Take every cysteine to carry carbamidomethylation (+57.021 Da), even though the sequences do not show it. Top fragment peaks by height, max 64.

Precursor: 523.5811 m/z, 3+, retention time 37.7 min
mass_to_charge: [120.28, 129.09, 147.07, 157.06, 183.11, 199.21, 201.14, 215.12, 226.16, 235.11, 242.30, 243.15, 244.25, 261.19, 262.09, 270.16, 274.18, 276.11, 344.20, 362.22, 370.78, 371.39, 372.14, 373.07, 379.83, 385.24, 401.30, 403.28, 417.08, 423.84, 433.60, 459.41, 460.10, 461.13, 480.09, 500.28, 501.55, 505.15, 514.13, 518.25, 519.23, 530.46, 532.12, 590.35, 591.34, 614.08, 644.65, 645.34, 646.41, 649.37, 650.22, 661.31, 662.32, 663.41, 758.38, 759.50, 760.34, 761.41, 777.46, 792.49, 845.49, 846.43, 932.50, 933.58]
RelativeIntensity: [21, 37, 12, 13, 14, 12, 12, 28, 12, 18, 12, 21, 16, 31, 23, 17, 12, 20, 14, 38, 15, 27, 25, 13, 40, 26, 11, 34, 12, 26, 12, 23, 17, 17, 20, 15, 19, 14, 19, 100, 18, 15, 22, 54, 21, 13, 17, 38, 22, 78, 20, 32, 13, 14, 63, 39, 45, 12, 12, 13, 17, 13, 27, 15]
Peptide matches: {"IEESADFQMGVTNK": "almost certain"}
Modified residues: none
Calculated mass: 1567.7188 Da
Measured neutral mass: 1567.721 Da
Order taken from the database: I1-E2, S4-D6, G10-V11
Peak identities: 129.09 y1-H2O | 147.07 y1 | 215.12 a2 | 243.15 b2 | 261.19 y2 | 344.20 a3 or y3-H2O | 362.22 y3 | 372.14 b3 | 500.28 y5-H2O | 518.25 y5 | 519.23 y5 13C | 645.34 b6 | 649.37 y6 | 650.22 y6 13C | 777.46 y7

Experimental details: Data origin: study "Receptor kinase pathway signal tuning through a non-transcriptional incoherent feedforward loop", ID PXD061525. Material from Arabidopsis thaliana was analysed. Experimental condition: treatment: CLE45 peptide; material: roots; dose: 20 nM; time: 3 h treatment; extract: anti-GFP immunoprecipitate, gel lane 15-250 kDa. Digest: trypsin. The measurements were made on Orbitrap Fusion. Fragment m/z values are accurate only to about 0.5.